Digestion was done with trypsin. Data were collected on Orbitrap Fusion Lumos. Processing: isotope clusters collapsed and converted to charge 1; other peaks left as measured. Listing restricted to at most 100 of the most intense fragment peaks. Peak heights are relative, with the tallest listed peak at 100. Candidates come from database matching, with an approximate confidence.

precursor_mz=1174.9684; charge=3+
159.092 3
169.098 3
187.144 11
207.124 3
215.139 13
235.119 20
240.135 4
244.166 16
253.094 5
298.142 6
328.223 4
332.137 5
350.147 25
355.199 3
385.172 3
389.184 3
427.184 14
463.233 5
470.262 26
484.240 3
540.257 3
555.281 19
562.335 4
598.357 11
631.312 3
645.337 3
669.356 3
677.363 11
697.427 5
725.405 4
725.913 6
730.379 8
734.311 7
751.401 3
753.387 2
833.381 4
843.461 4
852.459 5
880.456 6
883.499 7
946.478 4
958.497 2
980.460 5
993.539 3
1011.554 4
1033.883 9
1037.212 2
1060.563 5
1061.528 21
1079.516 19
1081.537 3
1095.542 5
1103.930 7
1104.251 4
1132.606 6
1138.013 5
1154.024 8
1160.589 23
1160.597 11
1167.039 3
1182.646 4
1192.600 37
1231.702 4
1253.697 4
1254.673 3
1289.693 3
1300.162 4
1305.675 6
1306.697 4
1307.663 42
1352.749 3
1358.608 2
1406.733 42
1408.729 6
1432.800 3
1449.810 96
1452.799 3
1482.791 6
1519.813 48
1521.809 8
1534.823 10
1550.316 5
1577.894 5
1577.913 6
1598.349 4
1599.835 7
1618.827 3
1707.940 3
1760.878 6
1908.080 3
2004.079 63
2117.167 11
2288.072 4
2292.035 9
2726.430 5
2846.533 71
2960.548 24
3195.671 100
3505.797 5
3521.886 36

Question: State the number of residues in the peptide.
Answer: The peptide has 31 residues.

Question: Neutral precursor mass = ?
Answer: 3521.883 Da, which is the difference m/z − 1.00728 multiplied by 3.

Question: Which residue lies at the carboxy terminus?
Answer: Lysine, written K.

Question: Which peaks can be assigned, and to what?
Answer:
- imm. W, 159.092
- int PA, 169.098
- a2, 187.144
- int PH-28, 207.124
- b2, 215.139
- int PH, 235.119
- y2, 244.166
- int HD, 253.094
- int PAE, 298.142
- b3, 328.223
- int PHD, 350.147
- y3-18, 355.199
- int DPTA, 385.172
- int PAEE, 427.184
- int LPHD, 463.233
- y4, 470.262
- int EEKP, 484.240
- int PAEEK, 555.281
- b5, 562.335
- y5, 598.357
- int PTADVF, 631.312
- b12-18^2, 645.337
- b6, 677.363
- y6, 697.427
- y12^2, 725.405
- b14-18^2, 751.401
- y7, 883.499
- y8, 1011.554
- b10, 1061.528
- a11, 1132.606
- b11, 1160.597
- y21^2, 1231.702
- y10, 1253.697
- b12, 1307.663
- y11, 1352.749
- b13, 1406.733
- y12-17, 1432.800
- y12, 1449.810
- b14, 1519.813
- y13, 1577.913
- y28^2, 1598.349
- y17, 2004.079
- y18, 2117.167
- y25, 2846.533
- y28, 3195.671

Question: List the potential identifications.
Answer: TILPHDPTADVFVIPAEEKPVEIQWVKPEPK (99%)